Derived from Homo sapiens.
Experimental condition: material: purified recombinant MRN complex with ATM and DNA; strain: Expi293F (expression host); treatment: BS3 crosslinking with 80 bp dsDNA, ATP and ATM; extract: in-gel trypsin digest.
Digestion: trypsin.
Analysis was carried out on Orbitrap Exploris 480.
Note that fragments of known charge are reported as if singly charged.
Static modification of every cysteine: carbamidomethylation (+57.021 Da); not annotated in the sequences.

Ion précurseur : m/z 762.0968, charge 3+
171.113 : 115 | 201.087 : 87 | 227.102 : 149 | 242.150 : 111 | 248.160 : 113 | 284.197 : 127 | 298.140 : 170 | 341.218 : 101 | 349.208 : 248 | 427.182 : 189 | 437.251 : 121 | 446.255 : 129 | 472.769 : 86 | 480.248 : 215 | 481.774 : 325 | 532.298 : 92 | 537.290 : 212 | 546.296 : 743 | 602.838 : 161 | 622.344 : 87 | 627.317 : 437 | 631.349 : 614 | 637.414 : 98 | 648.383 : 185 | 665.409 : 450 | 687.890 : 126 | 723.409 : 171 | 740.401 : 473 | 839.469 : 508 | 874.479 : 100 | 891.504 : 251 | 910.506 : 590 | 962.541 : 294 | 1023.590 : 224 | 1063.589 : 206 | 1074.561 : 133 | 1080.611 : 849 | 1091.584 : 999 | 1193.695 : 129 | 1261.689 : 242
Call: QGLRPIPEAEIGLAVIFMTTK [99%]
Elemental formula: C104H174N26O29S; Monoisotopic mass: 2283.2661 Da; Share of listed intensity explained: 100%; Protein's organism: Homo sapiens; Neutral mass: 2283.269 Da
Annotation: 171.113 is int. GL, 201.087 is int. EA, 227.102 is int. PE, 242.150 is int. GLA, 248.160 is y2, 284.197 is int. IGL, 298.140 is int. PEA, 341.218 is int. GLAV, 349.208 is y3, 427.182 is int. PEAE, 437.251 is b8-H2O^2, 446.255 is b8^2, 472.769 is b9-H2O^2, 480.248 is y4, 481.774 is b9^2, 532.298 is y10-NH3^2, 537.290 is b10-H2O^2, 546.296 is b10^2, 602.838 is b11^2, 622.344 is b12-H2O^2, 627.317 is y5, 631.349 is b12^2, 637.414 is a6, 648.383 is b6-NH3, 665.409 is b6, 687.890 is b13^2, 723.409 is b14^2, 740.401 is y6, 839.469 is y7, 874.479 is b8-NH3, 891.504 is b8, 910.506 is y8, 962.541 is b9, 1023.590 is y9, 1063.589 is y10-NH3, 1074.561 is b10-NH3, 1080.611 is y10, 1091.584 is b10, 1193.695 is y11, 1261.689 is b12